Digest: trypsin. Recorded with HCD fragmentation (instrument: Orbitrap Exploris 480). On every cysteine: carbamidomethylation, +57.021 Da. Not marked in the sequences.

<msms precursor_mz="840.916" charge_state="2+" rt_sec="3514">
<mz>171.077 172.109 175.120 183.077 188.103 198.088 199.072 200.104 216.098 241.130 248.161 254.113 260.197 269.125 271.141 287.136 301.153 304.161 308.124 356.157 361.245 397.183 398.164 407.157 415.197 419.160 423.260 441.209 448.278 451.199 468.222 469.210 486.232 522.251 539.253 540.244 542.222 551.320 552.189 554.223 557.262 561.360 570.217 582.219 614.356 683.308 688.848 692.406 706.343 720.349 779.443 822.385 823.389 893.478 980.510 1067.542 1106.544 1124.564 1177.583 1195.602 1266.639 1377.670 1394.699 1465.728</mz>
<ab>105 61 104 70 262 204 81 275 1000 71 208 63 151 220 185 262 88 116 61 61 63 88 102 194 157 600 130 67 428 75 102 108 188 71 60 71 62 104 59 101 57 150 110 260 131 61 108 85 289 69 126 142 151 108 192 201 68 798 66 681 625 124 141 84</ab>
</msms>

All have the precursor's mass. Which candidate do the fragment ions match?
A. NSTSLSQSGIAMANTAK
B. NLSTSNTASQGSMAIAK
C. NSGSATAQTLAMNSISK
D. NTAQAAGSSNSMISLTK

D

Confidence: very strong
Ion assignments: 172.109 -> AQ-CO internal, 188.103 -> a2, 198.088 -> b2-H2O, 199.072 -> b2-NH3, 200.104 -> AQ internal, 216.098 -> b2, 248.161 -> y2, 269.125 -> b3-H2O, 271.141 -> AQA internal, 287.136 -> b3, 301.153 -> TAQ internal, 361.245 -> y3, 397.183 -> b4-H2O, 398.164 -> b4-NH3, 415.197 -> b4, 448.278 -> y4, 468.222 -> b5-H2O, 469.210 -> b5-NH3, 486.232 -> b5, 539.253 -> b6-H2O, 540.244 -> b6-NH3, 561.360 -> y5, 683.308 -> b8-H2O, 688.848 -> y14-H2O++, 692.406 -> y6, 893.478 -> y8, 980.510 -> y9, 1067.542 -> y10, 1106.544 -> y11-H2O, 1124.564 -> y11, 1177.583 -> y12-H2O, 1195.602 -> y12, 1266.639 -> y13, 1377.670 -> y14-NH3, 1394.699 -> y14, 1465.728 -> y15